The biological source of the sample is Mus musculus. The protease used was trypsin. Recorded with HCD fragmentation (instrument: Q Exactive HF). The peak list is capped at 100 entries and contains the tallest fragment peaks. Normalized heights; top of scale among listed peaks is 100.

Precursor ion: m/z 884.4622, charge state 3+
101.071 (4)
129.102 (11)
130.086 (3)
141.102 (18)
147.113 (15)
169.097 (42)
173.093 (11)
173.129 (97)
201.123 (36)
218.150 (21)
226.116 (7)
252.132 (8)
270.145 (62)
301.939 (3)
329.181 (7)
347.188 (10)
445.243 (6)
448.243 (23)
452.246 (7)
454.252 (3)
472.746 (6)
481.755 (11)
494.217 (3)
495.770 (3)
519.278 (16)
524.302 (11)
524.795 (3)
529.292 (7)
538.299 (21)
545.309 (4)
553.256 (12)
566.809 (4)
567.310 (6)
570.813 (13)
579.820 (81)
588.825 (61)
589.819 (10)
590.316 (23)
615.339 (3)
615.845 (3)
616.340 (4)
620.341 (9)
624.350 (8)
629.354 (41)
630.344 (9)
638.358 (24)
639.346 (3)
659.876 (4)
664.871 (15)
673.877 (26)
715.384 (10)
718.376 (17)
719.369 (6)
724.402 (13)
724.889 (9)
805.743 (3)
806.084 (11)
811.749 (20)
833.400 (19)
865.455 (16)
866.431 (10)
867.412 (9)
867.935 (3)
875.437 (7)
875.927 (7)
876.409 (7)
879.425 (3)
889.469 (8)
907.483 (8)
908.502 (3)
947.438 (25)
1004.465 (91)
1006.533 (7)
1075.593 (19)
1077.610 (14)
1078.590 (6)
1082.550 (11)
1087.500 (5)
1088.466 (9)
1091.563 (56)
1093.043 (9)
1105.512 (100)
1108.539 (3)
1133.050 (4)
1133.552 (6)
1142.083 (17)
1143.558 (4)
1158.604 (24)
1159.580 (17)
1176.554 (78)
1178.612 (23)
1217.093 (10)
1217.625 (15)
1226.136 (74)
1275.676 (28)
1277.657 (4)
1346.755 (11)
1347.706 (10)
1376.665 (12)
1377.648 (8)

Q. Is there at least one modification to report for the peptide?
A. Modifications to report: none.

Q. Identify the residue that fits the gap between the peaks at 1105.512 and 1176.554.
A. Peak-to-peak difference 71.042; matches alanine (A), residue mass 71.037.

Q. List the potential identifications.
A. TVPATPPRTGSPLTVATGNDQAATEAK
How sure: near certain
Competing matches: none close

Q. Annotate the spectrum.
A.
1105.512,y11
173.129,a2
1004.465,y10
1176.554,y12
1226.136,y25^2
270.145,internal-PAT
1091.563,y22^2
169.097,internal-PA
629.354,b13-H2O^2
201.123,b2
1275.676,y26^2
947.438,y9
638.358,b13^2
448.243,y4
590.316,y6
218.150,y2
833.400,y8
141.102,internal-PA-CO
718.376,y7
1142.083,y23^2
519.278,y5
147.113,y1
1217.625,b25^2
1376.665,y14
553.256,y11^2
173.093,internal-AT
1082.550,y22-H2O^2
129.102,y1-H2O
347.188,y3
329.181,y3-H2O
452.246,b5-H2O
567.310,b6
1087.500,y11-H2O
101.071,immonium Q
130.086,y1-NH3
494.217,y10-NH3^2

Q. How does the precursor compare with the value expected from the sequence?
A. The theoretical value, m/z 884.4594, yields a relative error of +3.2 ppm.

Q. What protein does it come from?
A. SH3-containing GRB2-like protein 3-interacting protein 1 (Sgip1, Q8VD37), residues 255 to 281.

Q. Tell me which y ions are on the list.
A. y1, y2, y3, y4, y5, y6, y7, y8, y9, y10, y11, y12, y14, y22, y23, y25 and y26.

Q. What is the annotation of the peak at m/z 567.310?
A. At m/z 567.310: b6, corresponding to the first 6 residues (TVPATP), charge 1+.